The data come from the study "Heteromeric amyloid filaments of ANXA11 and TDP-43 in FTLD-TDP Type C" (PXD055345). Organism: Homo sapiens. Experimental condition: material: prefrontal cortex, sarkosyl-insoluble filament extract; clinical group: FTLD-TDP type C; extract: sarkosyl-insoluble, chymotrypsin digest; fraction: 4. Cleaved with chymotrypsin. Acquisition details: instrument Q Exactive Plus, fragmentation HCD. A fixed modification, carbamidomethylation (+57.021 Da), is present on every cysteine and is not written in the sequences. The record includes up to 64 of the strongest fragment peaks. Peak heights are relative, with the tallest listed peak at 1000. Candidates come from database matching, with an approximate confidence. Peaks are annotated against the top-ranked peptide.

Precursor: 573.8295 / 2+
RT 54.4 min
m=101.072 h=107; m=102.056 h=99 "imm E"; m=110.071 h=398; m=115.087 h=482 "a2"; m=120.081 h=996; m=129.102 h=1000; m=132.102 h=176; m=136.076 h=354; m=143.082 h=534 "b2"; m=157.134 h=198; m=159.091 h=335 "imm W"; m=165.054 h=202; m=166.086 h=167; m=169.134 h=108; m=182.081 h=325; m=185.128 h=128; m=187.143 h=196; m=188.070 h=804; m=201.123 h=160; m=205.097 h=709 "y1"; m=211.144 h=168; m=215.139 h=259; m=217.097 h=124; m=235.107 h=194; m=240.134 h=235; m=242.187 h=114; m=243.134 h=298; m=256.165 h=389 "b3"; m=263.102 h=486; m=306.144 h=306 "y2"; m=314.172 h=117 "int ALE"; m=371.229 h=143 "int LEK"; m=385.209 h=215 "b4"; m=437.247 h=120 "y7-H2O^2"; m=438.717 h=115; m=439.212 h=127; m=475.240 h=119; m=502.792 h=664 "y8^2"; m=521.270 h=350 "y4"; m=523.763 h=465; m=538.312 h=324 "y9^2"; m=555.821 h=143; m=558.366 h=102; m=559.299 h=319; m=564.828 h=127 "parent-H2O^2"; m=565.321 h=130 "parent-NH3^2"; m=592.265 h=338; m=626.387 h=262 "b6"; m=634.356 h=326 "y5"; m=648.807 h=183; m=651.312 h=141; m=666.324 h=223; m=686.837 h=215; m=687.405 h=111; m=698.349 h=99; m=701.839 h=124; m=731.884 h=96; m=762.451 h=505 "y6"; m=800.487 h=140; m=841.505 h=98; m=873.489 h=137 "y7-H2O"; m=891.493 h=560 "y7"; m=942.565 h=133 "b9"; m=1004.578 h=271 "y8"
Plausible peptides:
1) AALEKIKSTW	firm
Elemental formula: C53H87N13O15
Monoisotopic mass: 1145.6445 Da
Precursor error: -0.0 ppm
Bond coverage: 8 of 9
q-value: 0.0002
From protein: Phosphofurin acidic cluster sorting protein 1 (PACS1, Q6VY07)
Protein positions: 435-444
Measured neutral mass: 1145.644 Da